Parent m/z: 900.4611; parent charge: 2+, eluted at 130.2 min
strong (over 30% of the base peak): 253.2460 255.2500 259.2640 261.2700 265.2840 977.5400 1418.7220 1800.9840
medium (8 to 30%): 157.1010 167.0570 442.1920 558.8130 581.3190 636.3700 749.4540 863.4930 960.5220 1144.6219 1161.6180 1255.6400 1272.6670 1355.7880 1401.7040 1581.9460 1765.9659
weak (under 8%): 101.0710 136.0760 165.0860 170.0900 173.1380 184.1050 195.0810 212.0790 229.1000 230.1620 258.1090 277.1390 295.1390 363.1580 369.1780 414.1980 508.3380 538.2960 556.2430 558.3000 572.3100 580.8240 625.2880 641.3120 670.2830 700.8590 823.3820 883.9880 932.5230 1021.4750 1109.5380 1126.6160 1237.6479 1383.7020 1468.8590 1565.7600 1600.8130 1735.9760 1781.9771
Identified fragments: y7 823.3820 | b3 +[TMTpro]-ISM 636.3700 | b4 +I 749.4540 | b5 +N 863.4930 | b6 +N 977.5400 | b8 +PS 1161.6180 | b10 +QE 1418.7220 | b6-NH3 960.5220 | b9-NH3 1272.6670 | b10-NH3 1401.7040 | internal PSQE 442.1920 | Q immonium 101.0710 | Y immonium 136.0760
Peptide candidates:
  [TMTpro]-ISMINNPSQEISY 0.99
Modified residues: a TMTpro tag on the N-terminus
Chemical formula: C72[13C]7H127N17[15N]2O26S
Monoisotopic mass: 1798.9096 Da
Matched intensity: 35%
Bonds covered: 6 of 12
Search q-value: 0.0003
Precursor neutral mass: 1798.908 Da
Specificity: one end was not made by the enzyme
Order not fixed by the main ion series: I1-M3, P7-S8, Q9-E10, I11-Y13

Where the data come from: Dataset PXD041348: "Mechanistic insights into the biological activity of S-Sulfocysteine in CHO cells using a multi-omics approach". Taxon: Cricetulus griseus. Sample conditions: run type: fraction series; strain: CHO-K1 GS; material: cells; extract: tryptic peptides, high pH reversed-phase fraction; fraction: fraction 3. Proteins were cut into peptides with trypsin. The mass spectrometer used for acquisition was timsTOF Pro.